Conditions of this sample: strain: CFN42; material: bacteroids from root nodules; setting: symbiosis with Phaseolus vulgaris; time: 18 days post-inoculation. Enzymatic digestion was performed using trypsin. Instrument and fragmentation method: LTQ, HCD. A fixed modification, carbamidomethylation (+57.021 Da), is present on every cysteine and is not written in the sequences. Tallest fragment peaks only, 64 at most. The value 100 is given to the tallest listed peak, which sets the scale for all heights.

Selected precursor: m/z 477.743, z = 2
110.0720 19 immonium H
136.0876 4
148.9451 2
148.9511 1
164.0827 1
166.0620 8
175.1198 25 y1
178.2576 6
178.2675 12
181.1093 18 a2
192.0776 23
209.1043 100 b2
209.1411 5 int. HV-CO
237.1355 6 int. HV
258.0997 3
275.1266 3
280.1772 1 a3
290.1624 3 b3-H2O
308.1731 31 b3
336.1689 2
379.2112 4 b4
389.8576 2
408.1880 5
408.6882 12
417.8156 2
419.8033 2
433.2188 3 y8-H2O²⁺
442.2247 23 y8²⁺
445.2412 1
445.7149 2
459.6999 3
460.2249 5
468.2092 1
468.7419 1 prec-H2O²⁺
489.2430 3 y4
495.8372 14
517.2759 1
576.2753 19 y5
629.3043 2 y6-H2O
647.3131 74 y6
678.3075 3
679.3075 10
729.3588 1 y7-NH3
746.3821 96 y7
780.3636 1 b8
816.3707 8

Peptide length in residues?
9 residues.

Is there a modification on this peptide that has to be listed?
No modifications to list.

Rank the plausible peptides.
AHVASQADR
Estimated probability: 0.99

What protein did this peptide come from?
histidine kinase (RHE_PF00079, Q2JZL4), residues 427 to 435.

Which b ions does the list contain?
b2, b3, b4 and b8.